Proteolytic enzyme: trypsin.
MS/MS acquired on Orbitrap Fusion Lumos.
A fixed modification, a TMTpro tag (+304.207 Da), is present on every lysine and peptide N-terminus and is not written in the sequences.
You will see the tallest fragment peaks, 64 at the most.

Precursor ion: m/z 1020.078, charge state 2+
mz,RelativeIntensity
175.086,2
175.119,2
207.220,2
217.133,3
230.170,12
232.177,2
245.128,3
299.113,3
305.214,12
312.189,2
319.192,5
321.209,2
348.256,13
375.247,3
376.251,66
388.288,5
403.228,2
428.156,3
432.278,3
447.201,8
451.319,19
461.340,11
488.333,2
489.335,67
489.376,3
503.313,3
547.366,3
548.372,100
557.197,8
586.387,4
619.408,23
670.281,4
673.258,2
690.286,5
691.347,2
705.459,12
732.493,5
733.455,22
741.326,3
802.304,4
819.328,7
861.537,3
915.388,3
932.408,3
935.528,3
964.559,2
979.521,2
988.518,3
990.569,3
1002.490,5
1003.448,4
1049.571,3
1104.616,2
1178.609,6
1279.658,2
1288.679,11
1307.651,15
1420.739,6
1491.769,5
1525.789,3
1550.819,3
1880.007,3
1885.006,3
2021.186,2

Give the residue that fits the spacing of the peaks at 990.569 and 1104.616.
The separation is 114.047, consistent with asparagine (N) at residue mass 114.043.

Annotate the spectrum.
217.133 int. PF-CO, 245.128 int. PF, 305.214 tag ion, 348.256 a1, 376.251 b1, 447.201 int. PFW(ox), 451.319 y1, 461.340 a2, 489.335 b2, 548.372 y2, 586.387 b3, 619.408 y3, 690.286 int. PFW(ox)NE, 705.459 a4, 732.493 y4, 733.455 b4, 819.328 int. PFW(ox)NEE, 861.537 y5, 935.528 b5, 990.569 y6, 1049.571 b6, 1104.616 y7, 1178.609 b7, 1279.658 a8, 1288.679 y8-H2O, 1307.651 b8, 1420.739 b9, 1491.769 b10, 1550.819 y10

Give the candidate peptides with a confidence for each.
ALPFW(ox)NEEIAPK 90%

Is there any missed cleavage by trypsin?
None.

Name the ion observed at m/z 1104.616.
The annotation at m/z 1104.616 is y7, which stands for the last 7 residues (NEEIAPK), charge 1+.